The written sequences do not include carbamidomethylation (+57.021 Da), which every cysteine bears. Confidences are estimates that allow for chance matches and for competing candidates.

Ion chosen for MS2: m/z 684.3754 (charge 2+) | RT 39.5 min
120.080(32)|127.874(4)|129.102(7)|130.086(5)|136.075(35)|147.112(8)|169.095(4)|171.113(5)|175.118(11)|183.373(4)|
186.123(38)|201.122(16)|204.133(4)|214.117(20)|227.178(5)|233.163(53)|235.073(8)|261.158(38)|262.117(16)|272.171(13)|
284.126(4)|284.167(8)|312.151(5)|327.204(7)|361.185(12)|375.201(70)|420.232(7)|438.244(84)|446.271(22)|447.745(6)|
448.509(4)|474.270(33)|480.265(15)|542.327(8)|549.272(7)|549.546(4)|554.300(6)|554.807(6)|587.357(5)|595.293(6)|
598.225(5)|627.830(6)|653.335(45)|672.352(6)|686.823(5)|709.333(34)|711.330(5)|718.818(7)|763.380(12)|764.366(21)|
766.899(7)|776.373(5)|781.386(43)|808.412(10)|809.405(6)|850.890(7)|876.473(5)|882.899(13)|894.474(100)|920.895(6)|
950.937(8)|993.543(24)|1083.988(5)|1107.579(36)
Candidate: LFNVLQSQPGHK
Probability correct: 99%
Modified residues: none | Formula: C62H98N18O17 | Monoisotopic mass: 1366.7357 Da | Precursor error: +0.4 ppm | Explained intensity: 73% | Bond coverage: 9 of 11 | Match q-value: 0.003 | From protein: Aurora kinase (air-1, G5EDL3) | Protein positions: 129-140 | Observed mass: 1366.736 Da | Residues the ladder does not order: S7-Q8, P9-G10
Ions assigned:
m/z 894.474: y8
m/z 438.244: y4
m/z 375.201: b3
m/z 233.163: a2
m/z 653.335: y6
m/z 781.386: y7
m/z 261.158: b2
m/z 186.123: int NV-CO
m/z 1107.579: y10
m/z 474.270: b4
m/z 120.080: F immonium
m/z 993.543: y9
m/z 446.271: a4
m/z 764.366: y7-NH3
m/z 214.117: int NV
m/z 262.117: int FN
m/z 361.185: int FNV
m/z 763.380: y7-H2O
m/z 147.112: y1
m/z 284.167: y2
m/z 420.232: y4-H2O
m/z 129.102: y1-H2O
m/z 549.272: y5-NH3
m/z 447.745: y8^2
m/z 554.807: y10^2 13C
m/z 627.830: y11^2
m/z 554.300: y10^2
m/z 876.473: y8-H2O
m/z 130.086: y1-NH3
m/z 587.357: b5

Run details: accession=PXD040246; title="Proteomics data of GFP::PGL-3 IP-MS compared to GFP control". Organism of origin: Caenorhabditis elegans. Sample conditions: material: embryos; treatment: heat stress (26 °C); extract: GFP-Trap immunoprecipitation. Enzyme: trypsin. The spectra come from Orbitrap Exploris 480, and fragmentation was by HCD.